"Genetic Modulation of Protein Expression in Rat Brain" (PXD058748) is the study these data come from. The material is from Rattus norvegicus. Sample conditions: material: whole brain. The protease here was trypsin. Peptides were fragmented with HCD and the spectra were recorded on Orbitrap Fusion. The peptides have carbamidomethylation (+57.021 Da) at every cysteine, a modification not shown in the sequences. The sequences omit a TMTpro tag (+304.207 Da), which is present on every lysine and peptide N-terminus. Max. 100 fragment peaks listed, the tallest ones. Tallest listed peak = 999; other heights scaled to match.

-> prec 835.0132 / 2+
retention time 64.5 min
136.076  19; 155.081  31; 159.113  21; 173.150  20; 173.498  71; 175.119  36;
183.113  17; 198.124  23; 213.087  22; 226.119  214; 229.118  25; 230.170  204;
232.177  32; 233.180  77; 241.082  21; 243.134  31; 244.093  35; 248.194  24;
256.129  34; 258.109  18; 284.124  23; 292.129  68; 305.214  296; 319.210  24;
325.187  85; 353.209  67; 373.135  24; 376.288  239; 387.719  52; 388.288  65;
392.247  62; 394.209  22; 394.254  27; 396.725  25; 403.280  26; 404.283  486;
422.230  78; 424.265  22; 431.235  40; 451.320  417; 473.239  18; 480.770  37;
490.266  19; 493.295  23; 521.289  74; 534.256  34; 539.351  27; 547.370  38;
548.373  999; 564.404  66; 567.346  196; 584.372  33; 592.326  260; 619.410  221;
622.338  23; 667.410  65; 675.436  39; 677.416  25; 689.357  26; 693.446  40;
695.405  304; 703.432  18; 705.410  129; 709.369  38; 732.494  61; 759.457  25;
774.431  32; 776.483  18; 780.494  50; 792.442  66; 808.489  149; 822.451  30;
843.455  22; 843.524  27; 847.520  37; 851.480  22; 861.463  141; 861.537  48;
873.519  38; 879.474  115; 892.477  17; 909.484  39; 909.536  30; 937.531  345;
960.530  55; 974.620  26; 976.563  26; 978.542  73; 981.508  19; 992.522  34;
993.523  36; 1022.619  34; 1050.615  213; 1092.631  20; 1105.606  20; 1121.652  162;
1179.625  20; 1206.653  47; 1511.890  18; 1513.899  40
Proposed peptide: VYQIELAPK
Match probability: 99%
Mods: only the fixed ones | Molecular formula: C66[13C]14H131N13[15N]4O20 | Monoisotopic mass: 1668.0107 Da | Bonds covered: 8 of 8 | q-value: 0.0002 | Protein match: Serine/threonine-protein kinase MRCK beta (Cdc42bpb, Q7TT49) | Location: 1282-1290 | Taxon: Rattus norvegicus | Residues the ladder does not order: none
Assignments: Imm-Y 136.076, int. IE 243.134, int. YQ 292.129, intact tag 305.214, a1 376.288, b1 404.283, y1 451.320, int. YQIE 534.256, a2 539.351, y2 548.373, b2 567.346, y3 619.410, a3 667.410, b3 695.405, y4 732.494, a4 780.494, b4 808.489, y5-H2O 843.524, y5 861.537, a5 909.536, b5 937.531, y6 974.620, a6 1022.619, b6 1050.615, b7 1121.652